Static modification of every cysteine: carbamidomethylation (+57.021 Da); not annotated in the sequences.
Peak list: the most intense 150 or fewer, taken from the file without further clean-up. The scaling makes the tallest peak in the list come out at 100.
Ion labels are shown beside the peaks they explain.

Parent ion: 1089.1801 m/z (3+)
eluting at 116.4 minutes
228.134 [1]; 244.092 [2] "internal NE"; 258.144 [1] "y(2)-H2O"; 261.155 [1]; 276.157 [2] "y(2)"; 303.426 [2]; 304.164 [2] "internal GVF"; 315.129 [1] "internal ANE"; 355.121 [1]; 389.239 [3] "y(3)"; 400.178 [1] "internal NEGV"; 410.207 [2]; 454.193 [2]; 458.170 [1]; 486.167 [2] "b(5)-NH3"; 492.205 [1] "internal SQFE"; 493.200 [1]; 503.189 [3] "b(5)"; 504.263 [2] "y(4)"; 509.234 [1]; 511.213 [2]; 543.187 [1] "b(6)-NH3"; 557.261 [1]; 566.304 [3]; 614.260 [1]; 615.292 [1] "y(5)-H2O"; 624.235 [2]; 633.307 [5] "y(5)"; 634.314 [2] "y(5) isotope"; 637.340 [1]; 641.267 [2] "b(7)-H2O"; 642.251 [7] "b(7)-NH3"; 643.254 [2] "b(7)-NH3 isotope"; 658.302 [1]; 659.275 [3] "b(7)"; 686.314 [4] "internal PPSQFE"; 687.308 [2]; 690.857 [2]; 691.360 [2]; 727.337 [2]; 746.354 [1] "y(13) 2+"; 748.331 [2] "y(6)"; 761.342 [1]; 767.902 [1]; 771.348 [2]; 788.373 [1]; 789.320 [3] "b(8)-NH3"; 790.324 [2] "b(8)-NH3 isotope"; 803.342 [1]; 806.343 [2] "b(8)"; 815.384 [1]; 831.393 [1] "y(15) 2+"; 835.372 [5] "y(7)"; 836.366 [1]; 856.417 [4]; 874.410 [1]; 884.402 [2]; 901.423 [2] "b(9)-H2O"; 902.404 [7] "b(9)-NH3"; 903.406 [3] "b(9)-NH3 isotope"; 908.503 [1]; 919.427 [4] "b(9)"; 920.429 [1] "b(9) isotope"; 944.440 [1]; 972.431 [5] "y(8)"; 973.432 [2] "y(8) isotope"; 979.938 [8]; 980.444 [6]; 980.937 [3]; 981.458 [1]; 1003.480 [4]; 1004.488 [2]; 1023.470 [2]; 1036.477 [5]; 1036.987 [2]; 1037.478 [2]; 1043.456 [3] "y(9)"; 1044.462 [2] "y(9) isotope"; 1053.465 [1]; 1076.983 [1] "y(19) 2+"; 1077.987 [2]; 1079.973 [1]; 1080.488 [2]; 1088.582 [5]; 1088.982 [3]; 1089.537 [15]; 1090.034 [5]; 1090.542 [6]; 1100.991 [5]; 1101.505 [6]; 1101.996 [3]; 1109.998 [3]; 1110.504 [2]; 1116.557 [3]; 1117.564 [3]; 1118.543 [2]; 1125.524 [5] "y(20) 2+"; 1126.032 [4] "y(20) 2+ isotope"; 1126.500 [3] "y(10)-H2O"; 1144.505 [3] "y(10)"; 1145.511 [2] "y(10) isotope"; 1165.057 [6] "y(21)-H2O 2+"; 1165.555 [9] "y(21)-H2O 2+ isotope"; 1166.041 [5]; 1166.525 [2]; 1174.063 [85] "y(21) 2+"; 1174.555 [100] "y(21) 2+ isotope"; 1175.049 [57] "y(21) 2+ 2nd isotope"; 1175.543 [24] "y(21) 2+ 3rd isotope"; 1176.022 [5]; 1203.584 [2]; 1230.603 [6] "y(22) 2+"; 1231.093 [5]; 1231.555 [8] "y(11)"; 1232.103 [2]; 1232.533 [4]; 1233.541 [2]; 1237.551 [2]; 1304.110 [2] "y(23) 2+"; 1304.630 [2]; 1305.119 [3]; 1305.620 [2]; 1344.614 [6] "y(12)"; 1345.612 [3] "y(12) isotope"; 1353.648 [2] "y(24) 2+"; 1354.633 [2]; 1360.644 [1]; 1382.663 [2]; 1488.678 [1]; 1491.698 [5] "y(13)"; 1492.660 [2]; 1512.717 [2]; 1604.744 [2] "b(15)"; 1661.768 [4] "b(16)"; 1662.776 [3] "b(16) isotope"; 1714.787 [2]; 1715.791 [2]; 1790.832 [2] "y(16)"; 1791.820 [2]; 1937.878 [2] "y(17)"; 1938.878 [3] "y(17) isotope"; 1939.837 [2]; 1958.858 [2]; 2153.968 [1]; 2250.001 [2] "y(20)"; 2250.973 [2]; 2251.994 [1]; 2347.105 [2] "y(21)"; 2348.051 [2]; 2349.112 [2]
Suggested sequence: GMANEGVFLPPSQFEGLFLSTAHSDEDIEK (prob. 99%)
Modified residues: none
Calculated mass: 3264.5285 Da
Share of listed intensity explained: 67%
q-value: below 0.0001
Protein's organism: Bacillus atrophaeus
Neutral mass: 3264.518 Da

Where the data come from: The sample material stems from Bacillus atrophaeus ATCC 9372. The digestion used trypsin. Which instrument? Q Exactive HF.